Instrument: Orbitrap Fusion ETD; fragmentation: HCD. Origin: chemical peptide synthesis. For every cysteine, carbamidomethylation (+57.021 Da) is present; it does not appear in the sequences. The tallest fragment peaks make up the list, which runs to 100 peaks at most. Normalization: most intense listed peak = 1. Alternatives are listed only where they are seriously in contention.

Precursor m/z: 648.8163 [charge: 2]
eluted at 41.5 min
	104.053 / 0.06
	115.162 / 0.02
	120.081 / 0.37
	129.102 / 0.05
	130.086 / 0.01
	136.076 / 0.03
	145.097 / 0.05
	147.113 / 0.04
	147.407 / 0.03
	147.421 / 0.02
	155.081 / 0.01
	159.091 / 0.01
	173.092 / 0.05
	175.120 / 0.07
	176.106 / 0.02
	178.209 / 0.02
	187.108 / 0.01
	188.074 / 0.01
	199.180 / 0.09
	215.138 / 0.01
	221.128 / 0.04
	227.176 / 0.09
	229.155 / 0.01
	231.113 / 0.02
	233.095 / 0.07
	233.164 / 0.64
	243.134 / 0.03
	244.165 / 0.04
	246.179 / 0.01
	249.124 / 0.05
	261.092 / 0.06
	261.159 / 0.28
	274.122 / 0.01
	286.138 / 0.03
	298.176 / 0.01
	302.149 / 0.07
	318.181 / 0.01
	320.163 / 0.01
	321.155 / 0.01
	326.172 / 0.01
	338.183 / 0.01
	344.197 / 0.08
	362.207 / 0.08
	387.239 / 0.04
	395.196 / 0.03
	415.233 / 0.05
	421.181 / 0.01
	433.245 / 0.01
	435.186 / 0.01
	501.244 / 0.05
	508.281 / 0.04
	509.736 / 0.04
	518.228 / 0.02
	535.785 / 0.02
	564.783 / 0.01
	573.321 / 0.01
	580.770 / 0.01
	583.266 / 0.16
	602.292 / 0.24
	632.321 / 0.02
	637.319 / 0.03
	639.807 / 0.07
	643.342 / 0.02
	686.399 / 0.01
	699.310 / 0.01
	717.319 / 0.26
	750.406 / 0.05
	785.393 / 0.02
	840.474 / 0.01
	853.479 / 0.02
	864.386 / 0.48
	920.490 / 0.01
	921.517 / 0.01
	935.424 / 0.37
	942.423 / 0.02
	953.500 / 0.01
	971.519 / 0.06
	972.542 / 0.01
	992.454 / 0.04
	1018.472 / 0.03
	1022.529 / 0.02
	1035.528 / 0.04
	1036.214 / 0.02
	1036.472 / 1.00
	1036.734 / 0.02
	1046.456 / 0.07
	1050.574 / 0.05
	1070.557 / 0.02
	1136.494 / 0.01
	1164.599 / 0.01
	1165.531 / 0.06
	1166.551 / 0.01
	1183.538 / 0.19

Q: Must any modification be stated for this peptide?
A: Modifications to report: none.

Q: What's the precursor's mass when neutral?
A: Taking the proton mass 1.00728 off the m/z and then multiplying by 2 gives 1295.618 Da.

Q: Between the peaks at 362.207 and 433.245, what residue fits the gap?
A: The two peaks differ by 71.038; this matches alanine (A), residue mass 71.037.

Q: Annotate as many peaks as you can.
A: {"175.12": "y1 +R", "338.18": "y2 +Y", "501.24": "y3 +Y", "602.29": "y4 +T", "717.32": "y5 +D", "864.39": "y6 +F", "935.42": "y7 +A", "1036.47": "y8 +T", "1183.54": "y9 +F", "261.16": "b2 +IF", "362.21": "b3 +T", "433.25": "b4 +A", "321.16": "y2-NH3", "699.31": "y5-H2O", "1018.47": "y8-H2O", "509.74": "y8-H2O²⁺", "1165.53": "y9-H2O", "583.27": "y9-H2O²⁺", "344.20": "b3-H2O", "415.23": "b4-H2O", "233.16": "a2", "639.81": "parent-H2O²⁺", "145.10": "internal TA-CO", "155.08": "internal TA-H2O", "173.09": "internal TA", "221.13": "internal FT-CO", "231.11": "internal FT-H2O", "249.12": "internal FT", "302.15": "internal FTA-H2O", "320.16": "internal FTA", "435.19": "internal TAFD", "120.08": "imm. F", "136.08": "imm. Y", "1166.55": "y9-H2O iso1"}

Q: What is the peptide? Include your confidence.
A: IFTAFDTYYR
Certainty: 99%